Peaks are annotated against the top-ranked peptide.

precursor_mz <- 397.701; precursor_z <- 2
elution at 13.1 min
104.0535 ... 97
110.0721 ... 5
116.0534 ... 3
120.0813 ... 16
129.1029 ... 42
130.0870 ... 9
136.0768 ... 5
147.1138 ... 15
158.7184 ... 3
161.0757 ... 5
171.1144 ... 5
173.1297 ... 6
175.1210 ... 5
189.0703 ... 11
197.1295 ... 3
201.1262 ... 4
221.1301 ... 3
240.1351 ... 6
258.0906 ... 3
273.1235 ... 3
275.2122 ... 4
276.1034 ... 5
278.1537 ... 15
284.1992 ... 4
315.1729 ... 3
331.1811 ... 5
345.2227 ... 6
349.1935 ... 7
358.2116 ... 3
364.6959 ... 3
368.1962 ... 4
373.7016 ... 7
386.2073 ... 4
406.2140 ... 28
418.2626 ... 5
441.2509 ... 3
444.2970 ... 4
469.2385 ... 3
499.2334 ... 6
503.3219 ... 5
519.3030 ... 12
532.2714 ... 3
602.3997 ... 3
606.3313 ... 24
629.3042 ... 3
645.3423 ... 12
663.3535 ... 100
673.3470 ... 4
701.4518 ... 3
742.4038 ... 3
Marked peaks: 104.0535 is imm(M), 129.1029 is y1-H2O, 130.0870 is y1-NH3, 147.1138 is y1, 161.0757 is a2, 171.1144 is int. IG, 173.1297 is int. SI-CO, 189.0703 is b2, 201.1262 is int. SI, 258.0906 is b3-H2O, 276.1034 is b3, 278.1537 is y2, 331.1811 is y3-H2O, 349.1935 is y3, 406.2140 is y4, 499.2334 is b6-H2O, 519.3030 is y5, 606.3313 is y6, 645.3423 is y7-H2O, 663.3535 is y7
ID: MGSIGAMK, probability 99%
Modifications: none | Theoretical neutral mass: 793.3826 Da | Share of listed intensity explained: 76% | Cleavages seen: 7 of 7 | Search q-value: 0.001 | Organism: Acididesulfobacillus acetoxydans | Precursor neutral mass: 793.387 Da | Stretches of unproven order: none

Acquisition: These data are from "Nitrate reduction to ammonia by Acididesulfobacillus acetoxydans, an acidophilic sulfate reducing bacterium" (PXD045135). Taxonomy: Acididesulfobacillus acetoxydans. Experimental condition: strain: DSM 29876; material: cells; medium: anoxic basal medium with glycerol and yeast extract; time: mid-exponential phase; treatment: nitrate as electron acceptor (20 mM nitrate). Digestion protease: trypsin. The instrument in this experiment was Orbitrap Exploris 480; ions were fragmented by HCD.